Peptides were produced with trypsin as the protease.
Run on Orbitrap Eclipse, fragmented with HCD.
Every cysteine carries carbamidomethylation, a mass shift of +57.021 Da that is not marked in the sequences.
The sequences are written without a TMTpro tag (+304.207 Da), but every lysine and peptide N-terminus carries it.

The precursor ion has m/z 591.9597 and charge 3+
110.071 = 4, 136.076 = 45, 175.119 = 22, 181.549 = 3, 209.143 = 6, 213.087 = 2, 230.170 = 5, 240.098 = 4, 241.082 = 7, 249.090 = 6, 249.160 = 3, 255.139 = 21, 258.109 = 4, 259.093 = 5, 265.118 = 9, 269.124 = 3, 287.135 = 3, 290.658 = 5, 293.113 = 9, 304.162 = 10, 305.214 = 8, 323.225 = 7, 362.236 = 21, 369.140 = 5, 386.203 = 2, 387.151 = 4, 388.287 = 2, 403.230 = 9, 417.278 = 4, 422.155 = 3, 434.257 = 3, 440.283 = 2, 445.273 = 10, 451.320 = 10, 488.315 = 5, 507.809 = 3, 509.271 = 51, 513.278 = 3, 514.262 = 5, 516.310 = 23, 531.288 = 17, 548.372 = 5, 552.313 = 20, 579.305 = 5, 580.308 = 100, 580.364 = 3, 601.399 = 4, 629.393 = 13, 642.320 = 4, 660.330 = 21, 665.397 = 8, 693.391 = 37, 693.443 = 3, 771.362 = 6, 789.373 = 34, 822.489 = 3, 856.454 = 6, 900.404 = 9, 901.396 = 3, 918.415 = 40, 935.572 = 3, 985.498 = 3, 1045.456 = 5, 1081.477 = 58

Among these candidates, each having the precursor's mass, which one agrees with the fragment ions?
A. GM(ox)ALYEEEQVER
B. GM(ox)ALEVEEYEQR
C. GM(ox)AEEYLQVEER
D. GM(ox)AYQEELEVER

A, GM(ox)ALYEEEQVER.

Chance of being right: 99%
Fragment annotation: 175.119 is y1 | 304.162 is y2 | 403.230 is y3 | 531.288 is y4 | 660.330 is y5 | 789.373 is y6 | 918.415 is y7 | 1081.477 is y8 | 362.236 is b1 | 509.271 is b2 | 580.308 is b3 | 693.391 is b4 | 856.454 is b5 | 985.498 is b6 | 287.135 is y2-NH3 | 386.203 is y3-NH3 | 513.278 is y4-H2O | 514.262 is y4-NH3 | 642.320 is y5-H2O | 771.362 is y6-H2O | 900.404 is y7-H2O | 901.396 is y7-NH3 | 445.273 is b2-CH4SO | 516.310 is b3-CH4SO | 629.393 is b4-CH4SO | 552.313 is a3 | 665.397 is a4 | 240.098 is internal EQ-H2O | 241.082 is internal EE-H2O | 258.109 is internal EQ | 259.093 is internal EE | 265.118 is internal YE-CO | 293.113 is internal YE | 369.140 is internal EEQ-H2O | 387.151 is internal EEQ | 422.155 is internal YEE | 136.076 is imm. Y | 305.214 is tag ion